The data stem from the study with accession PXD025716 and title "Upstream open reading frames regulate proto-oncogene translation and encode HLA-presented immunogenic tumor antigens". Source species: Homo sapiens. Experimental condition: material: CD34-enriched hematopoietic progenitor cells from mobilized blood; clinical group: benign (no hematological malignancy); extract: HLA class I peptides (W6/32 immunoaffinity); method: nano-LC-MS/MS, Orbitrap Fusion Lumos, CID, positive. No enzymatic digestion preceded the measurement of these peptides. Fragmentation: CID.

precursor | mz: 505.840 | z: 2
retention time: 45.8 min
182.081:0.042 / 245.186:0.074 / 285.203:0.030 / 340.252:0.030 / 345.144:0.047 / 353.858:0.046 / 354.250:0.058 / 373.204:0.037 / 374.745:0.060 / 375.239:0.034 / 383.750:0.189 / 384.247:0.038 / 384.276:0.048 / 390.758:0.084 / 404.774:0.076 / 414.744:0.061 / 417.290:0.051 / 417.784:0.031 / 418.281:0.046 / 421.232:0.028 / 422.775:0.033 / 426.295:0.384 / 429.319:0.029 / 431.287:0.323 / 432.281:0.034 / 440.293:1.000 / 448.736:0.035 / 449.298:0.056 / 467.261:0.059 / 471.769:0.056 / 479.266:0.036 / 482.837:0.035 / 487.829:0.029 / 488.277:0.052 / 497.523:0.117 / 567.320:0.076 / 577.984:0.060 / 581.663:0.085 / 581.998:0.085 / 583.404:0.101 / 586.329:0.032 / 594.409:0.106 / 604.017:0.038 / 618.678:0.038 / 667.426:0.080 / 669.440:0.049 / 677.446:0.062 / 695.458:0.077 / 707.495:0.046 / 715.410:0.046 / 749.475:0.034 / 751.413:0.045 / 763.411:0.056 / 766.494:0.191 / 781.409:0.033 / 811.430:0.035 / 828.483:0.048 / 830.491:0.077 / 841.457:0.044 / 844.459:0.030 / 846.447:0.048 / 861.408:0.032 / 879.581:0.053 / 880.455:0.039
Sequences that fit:
#1 KRVPLTALL	99%
Mods: none; Formula: C47H87N13O11; Explained intensity: 44%; Cleavages seen: 6 of 8; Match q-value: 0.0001; Protein: TRIO and F-actin-binding protein (TRIOBP, Q9H2D6); Residues: 2042-2050; Organism: Homo sapiens; Precursor neutral mass: 1009.665 Da
Explained peaks: {"y2": 245.19, "b2": 285.20, "b7-H2O 2+": 374.75, "b7-NH3 2+": 375.24, "b7 2+": 383.75, "b3": 384.28, "b8-H2O 2+": 431.29, "b8 2+": 440.29, "b5": 594.41, "b6-H2O": 677.45, "b6": 695.46, "b7": 766.49, "b8": 879.58}